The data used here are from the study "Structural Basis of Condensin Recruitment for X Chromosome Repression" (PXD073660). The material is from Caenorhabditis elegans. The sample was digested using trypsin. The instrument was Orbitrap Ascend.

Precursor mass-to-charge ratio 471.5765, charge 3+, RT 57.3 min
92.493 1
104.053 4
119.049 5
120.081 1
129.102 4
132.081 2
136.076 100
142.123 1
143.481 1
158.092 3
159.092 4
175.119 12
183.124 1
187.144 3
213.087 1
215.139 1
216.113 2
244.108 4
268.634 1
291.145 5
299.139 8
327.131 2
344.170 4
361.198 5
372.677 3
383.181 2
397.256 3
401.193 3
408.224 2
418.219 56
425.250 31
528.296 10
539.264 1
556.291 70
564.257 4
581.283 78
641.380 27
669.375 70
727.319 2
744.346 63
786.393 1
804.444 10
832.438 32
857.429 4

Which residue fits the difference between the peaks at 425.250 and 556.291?
The spacing of 131.041 matches methionine (M), whose residue mass is 131.040.

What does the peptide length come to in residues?
10 residues.

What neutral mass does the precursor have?
Using (m/z − 1.00728) × 3, the mass is 1411.708 Da.

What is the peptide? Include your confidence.
* [Delta:H(2)C(2)]-RLEMIYYGWR (0.90)

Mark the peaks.
104.053 -> Imm-M; 136.076 -> Imm-Y; 158.092 -> y1-NH3; 159.092 -> Imm-W; 175.119 -> y1; 183.124 -> b1; 216.113 -> internal GW-CO; 244.108 -> internal GW; 291.145 -> y4^2; 299.139 -> internal YY-CO; 327.131 -> internal YY; 344.170 -> y2-NH3; 361.198 -> y2; 372.677 -> y5^2; 397.256 -> a3; 401.193 -> y3-NH3; 408.224 -> b3-NH3; 418.219 -> y3; 425.250 -> b3; 528.296 -> a4; 539.264 -> b4-NH3; 556.291 -> b4; 564.257 -> y4-NH3; 581.283 -> y4; 641.380 -> a5; 669.375 -> b5; 727.319 -> y5-NH3; 744.346 -> y5; 804.444 -> a6; 832.438 -> b6; 857.429 -> y6

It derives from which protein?
Zinc finger protein sdc-3 (sdc-3, P34706), residues 1981 to 1990.

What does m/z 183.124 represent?
The m/z 183.124 peak is b1, meaning the first residue (R), charge 1+.

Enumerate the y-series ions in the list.
y1, y2, y3, y4, y5 and y6.